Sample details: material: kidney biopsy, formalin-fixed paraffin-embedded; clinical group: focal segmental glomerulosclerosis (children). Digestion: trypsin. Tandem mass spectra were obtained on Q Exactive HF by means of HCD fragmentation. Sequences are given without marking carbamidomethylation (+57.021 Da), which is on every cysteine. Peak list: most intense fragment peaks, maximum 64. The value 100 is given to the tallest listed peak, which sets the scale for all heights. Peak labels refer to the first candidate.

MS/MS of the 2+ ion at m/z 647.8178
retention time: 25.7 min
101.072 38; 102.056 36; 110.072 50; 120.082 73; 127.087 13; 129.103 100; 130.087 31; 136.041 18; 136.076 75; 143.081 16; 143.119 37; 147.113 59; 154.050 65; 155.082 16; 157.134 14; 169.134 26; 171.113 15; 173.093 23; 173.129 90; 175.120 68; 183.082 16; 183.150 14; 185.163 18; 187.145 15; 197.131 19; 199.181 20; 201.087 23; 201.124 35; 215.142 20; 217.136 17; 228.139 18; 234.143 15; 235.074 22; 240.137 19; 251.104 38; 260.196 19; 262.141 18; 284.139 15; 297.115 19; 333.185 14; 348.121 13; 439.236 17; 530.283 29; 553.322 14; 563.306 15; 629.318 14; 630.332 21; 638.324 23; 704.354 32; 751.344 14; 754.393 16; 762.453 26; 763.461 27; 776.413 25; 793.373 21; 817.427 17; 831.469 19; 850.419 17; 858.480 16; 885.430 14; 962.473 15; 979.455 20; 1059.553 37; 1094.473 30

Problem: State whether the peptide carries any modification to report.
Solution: No reportable modification.

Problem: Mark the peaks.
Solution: 147.113 y1 +K, 262.141 y2 +D, 704.354 y6, 817.427 y7 +I, 201.087 b2 +EA, 129.103 y1-H2O, 130.087 y1-NH3, 102.056 a1, 173.093 a2, 136.076 imm Y

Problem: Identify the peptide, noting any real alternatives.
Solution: EANYIAEELDK (0.85)

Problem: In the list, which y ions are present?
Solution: y1, y2, y6 and y7.

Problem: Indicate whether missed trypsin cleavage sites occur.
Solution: None present.